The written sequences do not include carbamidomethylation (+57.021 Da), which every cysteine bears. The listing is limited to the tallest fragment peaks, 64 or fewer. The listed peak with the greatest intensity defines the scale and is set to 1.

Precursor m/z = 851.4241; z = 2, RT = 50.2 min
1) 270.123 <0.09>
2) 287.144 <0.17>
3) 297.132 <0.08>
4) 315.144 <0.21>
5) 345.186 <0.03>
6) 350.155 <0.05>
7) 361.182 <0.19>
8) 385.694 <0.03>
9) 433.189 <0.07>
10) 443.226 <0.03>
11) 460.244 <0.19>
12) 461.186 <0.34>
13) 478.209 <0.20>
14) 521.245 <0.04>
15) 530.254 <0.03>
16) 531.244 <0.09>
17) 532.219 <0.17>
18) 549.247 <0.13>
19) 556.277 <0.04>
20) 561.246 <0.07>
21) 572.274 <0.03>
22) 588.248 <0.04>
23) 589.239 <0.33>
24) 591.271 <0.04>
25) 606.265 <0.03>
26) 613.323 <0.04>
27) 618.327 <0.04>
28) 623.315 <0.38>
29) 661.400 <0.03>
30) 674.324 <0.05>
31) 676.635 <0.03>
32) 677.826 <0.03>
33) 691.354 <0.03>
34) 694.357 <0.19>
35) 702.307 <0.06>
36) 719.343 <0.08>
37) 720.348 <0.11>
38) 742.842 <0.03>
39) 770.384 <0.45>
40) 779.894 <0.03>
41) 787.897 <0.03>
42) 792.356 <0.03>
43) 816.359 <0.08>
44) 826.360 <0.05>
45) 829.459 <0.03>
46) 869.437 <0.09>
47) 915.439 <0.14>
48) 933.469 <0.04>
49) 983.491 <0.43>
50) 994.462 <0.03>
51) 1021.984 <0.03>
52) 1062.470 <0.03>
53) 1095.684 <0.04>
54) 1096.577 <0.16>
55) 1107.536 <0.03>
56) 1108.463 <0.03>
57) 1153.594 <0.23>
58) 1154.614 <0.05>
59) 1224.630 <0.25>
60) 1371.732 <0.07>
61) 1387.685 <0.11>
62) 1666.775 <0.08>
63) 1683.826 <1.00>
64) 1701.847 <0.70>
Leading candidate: QWYAGLNVFYVGER, 0.99
Mods: none; Elemental formula: C81H112N20O21; Calculated mass: 1700.8311 Da; Error: +1.5 ppm; Intensity explained: 58%; Bond coverage: 10 of 13; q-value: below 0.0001; From protein: TonB-dependent receptor (SAMN05444388_10613, A0A1M5PR17); Species: Flavobacterium johnsoniae; Measured neutral mass: 1700.834 Da
Fragment matches:
1) 270.123 <0.09> ?
2) 287.144 <0.17> ?
3) 297.132 <0.08> b2-H2O
4) 315.144 <0.21> b2
5) 345.186 <0.03> ?
6) 350.155 <0.05> ?
7) 361.182 <0.19> y3
8) 385.694 <0.03> ?
9) 433.189 <0.07> ?
10) 443.226 <0.03> y4-NH3
11) 460.244 <0.19> y4
12) 461.186 <0.34> b3-NH3
13) 478.209 <0.20> b3
14) 521.245 <0.04> a4
15) 530.254 <0.03> ?
16) 531.244 <0.09> b4-H2O
17) 532.219 <0.17> b4-NH3
18) 549.247 <0.13> b4
19) 556.277 <0.04> ?
20) 561.246 <0.07> ?
21) 572.274 <0.03> ?
22) 588.248 <0.04> b5-H2O
23) 589.239 <0.33> b5-NH3
24) 591.271 <0.04> ?
25) 606.265 <0.03> b5
26) 613.323 <0.04> ?
27) 618.327 <0.04> ?
28) 623.315 <0.38> y5
29) 661.400 <0.03> ?
30) 674.324 <0.05> ?
31) 676.635 <0.03> ?
32) 677.826 <0.03> ?
33) 691.354 <0.03> a6
34) 694.357 <0.19> y12 2+
35) 702.307 <0.06> ?
36) 719.343 <0.08> b6
37) 720.348 <0.11> ?
38) 742.842 <0.03> ?
39) 770.384 <0.45> y6
40) 779.894 <0.03> ?
41) 787.897 <0.03> ?
42) 792.356 <0.03> ?
43) 816.359 <0.08> b7-NH3
44) 826.360 <0.05> ?
45) 829.459 <0.03> ?
46) 869.437 <0.09> y7
47) 915.439 <0.14> b8-NH3
48) 933.469 <0.04> ?
49) 983.491 <0.43> y8
50) 994.462 <0.03> ?
51) 1021.984 <0.03> ?
52) 1062.470 <0.03> ?
53) 1095.684 <0.04> ?
54) 1096.577 <0.16> y9
55) 1107.536 <0.03> ?
56) 1108.463 <0.03> ?
57) 1153.594 <0.23> y10
58) 1154.614 <0.05> ?
59) 1224.630 <0.25> y11
60) 1371.732 <0.07> ?
61) 1387.685 <0.11> y12
62) 1666.775 <0.08> ?
63) 1683.826 <1.00> ?
64) 1701.847 <0.70> ?

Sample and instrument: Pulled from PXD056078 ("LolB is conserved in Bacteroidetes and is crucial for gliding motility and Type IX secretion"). This sample is of Flavobacterium johnsoniae origin. Digestion of the proteins employed trypsin. Measurements were performed with timsTOF Pro as the instrument.